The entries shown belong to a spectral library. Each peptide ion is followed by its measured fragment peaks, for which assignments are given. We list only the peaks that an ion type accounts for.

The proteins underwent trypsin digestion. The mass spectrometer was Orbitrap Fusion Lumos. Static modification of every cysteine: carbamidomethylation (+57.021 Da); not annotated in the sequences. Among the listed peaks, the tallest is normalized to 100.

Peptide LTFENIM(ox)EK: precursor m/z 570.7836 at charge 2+
102.0547 16 E immonium
120.0806 57 F immonium
129.1020 27 y1-H2O
187.1438 53 a2
197.1282 13 b2-H2O
215.1380 29 b2
276.1556 7 y2
344.1946 7 b3-H2O
359.1914 11 y3-CH4SO
391.1623 10 int. FEN
423.1898 31 y3
536.2769 9 y4
586.3175 12 y5-CH4SO
633.2802 6 y5-NH3
650.3174 47 y5
715.3638 19 y6-CH4SO
761.3549 8 y6-H2O
762.3431 7 y6-NH3
779.3616 41 y6
862.4297 67 y7-CH4SO
926.4246 100 y7
963.4703 27 y8-CH4SO
1027.4717 34 y8
Probability: 0.99

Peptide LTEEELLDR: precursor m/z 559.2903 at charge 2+
102.0548 5 E immonium
158.0924 2 y1-NH3
175.1186 24 y1
187.1438 30 a2
197.1278 17 b2-H2O
203.1020 8 int. TE-CO
213.0871 5 int. TE-H2O
215.1386 18 b2
231.0967 9 int. TE
241.0823 6 int. EE-H2O
243.1338 2 int. EL
259.0921 5 int. EE
273.1194 2 y2-NH3
290.1454 13 y2
326.1696 8 b3-H2O
342.1287 2 int. TEE-H2O
344.1811 2 b3
360.1413 2 int. TEE
370.1245 4 int. EEE-H2O
386.2040 2 y3-NH3
388.1366 3 int. EEE
403.2283 19 y3
455.2130 2 b4-H2O
489.1805 2 int. TEEE
493.7411 1 y8-H2O(2+)
516.3132 25 y4
584.2600 1 b5-H2O
602.2648 1 b5
627.3460 6 y5-H2O
645.3550 30 y5
756.3861 7 y6-H2O
774.3967 55 y6
885.4271 15 y7-H2O
903.4389 100 y7
986.4758 6 y8-H2O
1004.4857 53 y8
Probability: 0.99

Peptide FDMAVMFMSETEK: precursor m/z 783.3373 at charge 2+
104.0524 44 M immonium
120.0806 73 F immonium
147.1130 13 y1
175.0905 17 int. MA-CO
203.0844 22 int. MA
235.1073 34 a2
251.1207 12 int. MF-CO
258.1464 16 y2-H2O
263.1013 80 b2
279.1143 15 int. MF
302.1548 16 int. MAV
318.1114 22 int. DMA
377.2029 42 y3
394.1429 52 b3
465.1783 19 b4
593.2747 39 y5
724.3195 39 y6
871.3878 84 y7
1002.4296 100 y8
1101.4938 71 y9
1172.5319 37 y10
Probability: 0.99

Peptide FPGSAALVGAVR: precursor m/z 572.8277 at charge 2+
120.0806 22 F immonium
155.0813 14 int. PG
175.1186 14 y1
198.0863 2 int. GSA-H2O
216.0972 3 int. GSA
217.1332 18 a2
224.1018 3 int. PGS-H2O
242.1133 12 int. PGS
245.1282 11 b2
302.1503 4 b3
313.1498 10 int. PGSA
384.1868 7 int. PGSAA
389.1790 4 b4
402.2456 27 y4
413.2513 3 y9-H2O(2+)
497.2703 6 int. PGSAAL
501.3132 29 y5
563.8182 3 prec-H2O(2+)
614.3978 33 y6
685.4328 45 y7
756.4726 28 y8
843.5008 30 y9
882.5116 3 y10-H2O
900.5227 100 y10
979.5706 15 y11-H2O
997.5784 83 y11
Probability: 0.99

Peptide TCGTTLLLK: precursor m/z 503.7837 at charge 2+
129.1016 20 y1-H2O
130.0858 14 y1-NH3
133.0420 6 C(cam) immonium
147.1126 20 y1
234.0908 12 a2
260.1958 21 y2
262.0846 23 b2
310.2117 7 int. TLL-H2O
328.2258 5 int. TLL
373.2081 17 int. GTTL
373.2813 18 y3
444.2535 8 y8-H2O(2+)
486.3656 9 y4
587.4133 7 y5
688.4627 12 y6
745.4800 100 y7
905.5144 21 y8
Probability: 0.99